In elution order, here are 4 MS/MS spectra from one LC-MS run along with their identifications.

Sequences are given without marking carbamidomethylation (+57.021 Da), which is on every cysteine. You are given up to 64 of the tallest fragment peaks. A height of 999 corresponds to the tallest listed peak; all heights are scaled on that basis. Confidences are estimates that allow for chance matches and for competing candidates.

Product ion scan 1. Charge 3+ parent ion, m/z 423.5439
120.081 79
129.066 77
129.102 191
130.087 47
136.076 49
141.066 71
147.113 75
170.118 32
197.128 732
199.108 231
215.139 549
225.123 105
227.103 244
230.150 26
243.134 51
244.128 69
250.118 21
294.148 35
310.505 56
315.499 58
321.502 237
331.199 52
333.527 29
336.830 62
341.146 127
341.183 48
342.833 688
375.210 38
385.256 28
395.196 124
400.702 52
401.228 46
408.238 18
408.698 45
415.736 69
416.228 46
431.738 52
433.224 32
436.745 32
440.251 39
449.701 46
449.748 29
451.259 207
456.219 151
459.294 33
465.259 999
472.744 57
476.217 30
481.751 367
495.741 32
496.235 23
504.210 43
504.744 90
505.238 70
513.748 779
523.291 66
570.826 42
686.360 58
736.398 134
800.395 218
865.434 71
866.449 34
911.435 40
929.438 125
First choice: ELPENYKTM(+15.99)K (confident)
Precursor mass error: -1.5 ppm | Precursor neutral mass: 1267.610 Da | Stretches of unproven order: E1-L2
Fragment assignments:
| m/z | ion |
|---|---|
| 129.102 | y1-H2O |
| 130.087 | y1-NH3 |
| 136.076 | imm(Y) |
| 147.113 | y1 |
| 215.139 | a2 |
| 225.123 | b2-H2O |
| 230.150 | y2-CH4SO |
| 243.134 | b2 |
| 294.148 | y2 |
| 331.199 | y3-CH4SO |
| 341.146 | int(PEN) |
| 342.833 | y8 3+ |
| 395.196 | y3 |
| 400.702 | y6 2+ |
| 456.219 | y7-H2O 2+ |
| 459.294 | y4-CH4SO |
| 481.751 | y8-CH4SO 2+ |
| 504.210 | int(PENY) |
| 504.744 | y8-H2O 2+ |
| 505.238 | y8-NH3 2+ |
| 513.748 | y8 2+ |
| 523.291 | y4 |
| 686.360 | y5 |
| 736.398 | y6-CH4SO |
| 800.395 | y6 |
| 911.435 | y7-H2O |
| 929.438 | y7 |

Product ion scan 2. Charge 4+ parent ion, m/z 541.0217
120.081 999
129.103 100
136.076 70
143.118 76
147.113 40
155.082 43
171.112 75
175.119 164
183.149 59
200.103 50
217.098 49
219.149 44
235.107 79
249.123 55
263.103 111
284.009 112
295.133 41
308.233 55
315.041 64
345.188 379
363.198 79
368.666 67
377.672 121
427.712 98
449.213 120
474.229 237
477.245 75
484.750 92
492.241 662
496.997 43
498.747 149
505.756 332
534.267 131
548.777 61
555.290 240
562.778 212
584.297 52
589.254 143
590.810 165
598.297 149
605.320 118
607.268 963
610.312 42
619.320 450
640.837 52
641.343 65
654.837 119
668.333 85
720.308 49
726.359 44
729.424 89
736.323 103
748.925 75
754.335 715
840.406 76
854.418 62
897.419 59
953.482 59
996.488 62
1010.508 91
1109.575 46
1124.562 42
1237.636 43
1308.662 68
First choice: LPGYASHQVGVAGAVFDESTR (confident)
Precursor mass error: -1.1 ppm | Precursor neutral mass: 2160.058 Da | Stretches of unproven order: L1-H7, S19-T20
Fragment assignments:
| m/z | ion |
|---|---|
| 120.081 | imm(F) |
| 136.076 | imm(Y) |
| 143.118 | int(VA-CO) |
| 155.082 | int(PG) |
| 171.112 | int(VA) |
| 175.119 | y1 |
| 183.149 | a2 |
| 200.103 | int(AGA) |
| 235.107 | int(YA) |
| 263.103 | int(FD) |
| 295.133 | y5-H2O 2+ |
| 345.188 | y3-H2O |
| 363.198 | y3 |
| 368.666 | y6-H2O 2+ |
| 377.672 | y6 2+ |
| 427.712 | b8 2+ |
| 474.229 | y4-H2O |
| 477.245 | b9 2+ |
| 492.241 | y4 |
| 505.756 | b10 2+ |
| 555.290 | b11 2+ |
| 589.254 | y5-H2O |
| 590.810 | b12 2+ |
| 607.268 | y5 |
| 610.312 | b13-H2O 2+ |
| 619.320 | b13 2+ |
| 654.837 | b14 2+ |
| 726.359 | b7 |
| 736.323 | y6-H2O |
| 754.335 | y6 |
| 854.418 | b8 |
| 953.482 | b9 |
| 1010.508 | b10 |
| 1109.575 | b11 |
| 1237.636 | b13 |
| 1308.662 | b14 |

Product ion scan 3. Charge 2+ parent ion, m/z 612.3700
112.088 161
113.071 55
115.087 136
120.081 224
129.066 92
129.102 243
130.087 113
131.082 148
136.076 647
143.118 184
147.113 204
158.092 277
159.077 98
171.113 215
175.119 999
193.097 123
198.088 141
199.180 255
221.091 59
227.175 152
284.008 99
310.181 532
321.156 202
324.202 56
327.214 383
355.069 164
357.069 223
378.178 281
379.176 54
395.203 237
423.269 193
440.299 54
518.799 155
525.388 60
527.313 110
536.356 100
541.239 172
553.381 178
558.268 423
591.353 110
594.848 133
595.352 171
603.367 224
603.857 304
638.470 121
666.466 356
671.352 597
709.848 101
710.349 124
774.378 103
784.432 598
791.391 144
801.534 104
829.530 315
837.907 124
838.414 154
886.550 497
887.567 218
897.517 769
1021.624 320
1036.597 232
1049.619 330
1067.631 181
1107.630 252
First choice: VARLLLYGYR (fairly confident)
Precursor mass error: +5.6 ppm | Precursor neutral mass: 1222.725 Da | Stretches of unproven order: V1-A2
Fragment assignments:
| m/z | ion |
|---|---|
| 112.088 | imm(R-NH3) |
| 136.076 | imm(Y) |
| 143.118 | a2 |
| 158.092 | y1-NH3 |
| 171.113 | b2 |
| 175.119 | y1 |
| 193.097 | int(YG-CO) |
| 199.180 | int(LL-CO) |
| 221.091 | int(YG) |
| 227.175 | int(LL) |
| 321.156 | y2-NH3 |
| 327.214 | b3 |
| 378.178 | y3-NH3 |
| 395.203 | y3 |
| 423.269 | b4-NH3 |
| 440.299 | b4 |
| 518.799 | y8-NH3 2+ |
| 525.388 | a5 |
| 527.313 | y8 2+ |
| 536.356 | b5-NH3 |
| 541.239 | y4-NH3 |
| 553.381 | b5 |
| 558.268 | y4 |
| 603.367 | parent-H2O 2+ |
| 603.857 | parent-NH3 2+ |
| 638.470 | a6 |
| 666.466 | b6 |
| 671.352 | y5 |
| 784.432 | y6 |
| 801.534 | a7 |
| 829.530 | b7 |
| 886.550 | b8 |
| 897.517 | y7 |
| 1021.624 | a9 |
| 1036.597 | y8-NH3 |
| 1049.619 | b9 |
| 1107.630 | y9-NH3 |

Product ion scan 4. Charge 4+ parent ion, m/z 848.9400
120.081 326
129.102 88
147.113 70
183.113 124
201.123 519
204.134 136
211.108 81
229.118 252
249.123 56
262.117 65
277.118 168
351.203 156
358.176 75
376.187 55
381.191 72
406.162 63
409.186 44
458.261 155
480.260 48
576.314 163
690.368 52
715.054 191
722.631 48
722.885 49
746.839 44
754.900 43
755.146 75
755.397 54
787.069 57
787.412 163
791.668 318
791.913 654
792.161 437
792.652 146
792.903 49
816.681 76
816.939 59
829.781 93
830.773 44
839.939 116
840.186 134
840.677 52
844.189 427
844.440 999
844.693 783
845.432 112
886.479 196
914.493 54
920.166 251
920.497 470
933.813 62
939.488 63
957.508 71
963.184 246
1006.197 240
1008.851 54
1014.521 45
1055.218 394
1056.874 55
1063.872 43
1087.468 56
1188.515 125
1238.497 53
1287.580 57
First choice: EVFEETGIKSEFRSVLSIRQQHTNPGAFGK at M+1 (fairly confident)
Precursor neutral mass: 3391.731 Da (M+1 peak) | Stretches of unproven order: E1-V2, G7-I8, K9-E11, F12-R13, S14-T23, P25-A27
Fragment assignments:
| m/z | ion |
|---|---|
| 120.081 | imm(F) |
| 129.102 | y1-H2O |
| 147.113 | y1 |
| 201.123 | a2 |
| 204.134 | y2 |
| 211.108 | b2-H2O |
| 229.118 | b2 |
| 249.123 | int(FE-CO) |
| 277.118 | int(FE) |
| 351.203 | y3 |
| 358.176 | b3-H2O |
| 376.187 | b3 |
| 406.162 | int(FEE) |
| 458.261 | int(IKSE) |
| 576.314 | y6 |
| 690.368 | y7 |
| 715.054 | y19 3+ |
| 754.900 | y27 4+ |
| 755.146 | y27 4+ isotope |
| 755.397 | y27 4+ 2nd isotope |
| 791.668 | y28 4+ |
| 791.913 | y28 4+ isotope |
| 792.161 | y28 4+ 2nd isotope |
| 829.781 | y22 3+ |
| 844.189 | parent-H2O 4+ |
| 844.440 | parent-NH3 4+ |
| 844.693 | parent-NH3 4+ isotope |
| 886.479 | y24 3+ |
| 920.166 | y25 3+ |
| 920.497 | y17 2+ |
| 939.488 | b24 3+ |
| 963.184 | y26 3+ |
| 1006.197 | y27 3+ |
| 1014.521 | b27 3+ |
| 1055.218 | y28 3+ |

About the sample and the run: The sample derives from Homo sapiens. The proteins underwent trypsin digestion. Acquired with HCD fragmentation.